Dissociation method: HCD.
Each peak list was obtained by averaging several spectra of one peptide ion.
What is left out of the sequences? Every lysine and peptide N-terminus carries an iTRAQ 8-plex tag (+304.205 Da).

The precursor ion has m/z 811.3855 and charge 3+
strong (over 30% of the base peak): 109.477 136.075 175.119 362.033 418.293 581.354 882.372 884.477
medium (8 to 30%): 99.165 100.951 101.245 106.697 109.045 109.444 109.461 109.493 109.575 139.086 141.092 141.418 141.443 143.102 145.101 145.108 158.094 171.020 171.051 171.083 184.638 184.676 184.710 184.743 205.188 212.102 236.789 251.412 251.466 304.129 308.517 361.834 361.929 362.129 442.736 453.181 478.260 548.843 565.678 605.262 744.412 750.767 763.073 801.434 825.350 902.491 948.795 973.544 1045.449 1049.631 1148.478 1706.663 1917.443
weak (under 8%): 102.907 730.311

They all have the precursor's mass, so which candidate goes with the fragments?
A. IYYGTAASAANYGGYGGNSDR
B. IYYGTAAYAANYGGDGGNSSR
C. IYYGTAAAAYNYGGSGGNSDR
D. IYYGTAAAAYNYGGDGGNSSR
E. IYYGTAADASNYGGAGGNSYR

A, peptide IYYGTAASAANYGGYGGNSDR.

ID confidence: confident
Assigned peaks: imm. Y at 136.075 | y1-NH3 at 158.094 | y1 at 175.119 | b1 at 418.293 | b2 at 581.354 | y6 at 605.262 | y15^2+ at 730.311 | b3 at 744.412 | b4 at 801.434 | y8 at 825.350 | y9 at 882.372 | b5-H2O at 884.477 | b5 at 902.491 | b6 at 973.544 | y10 at 1045.449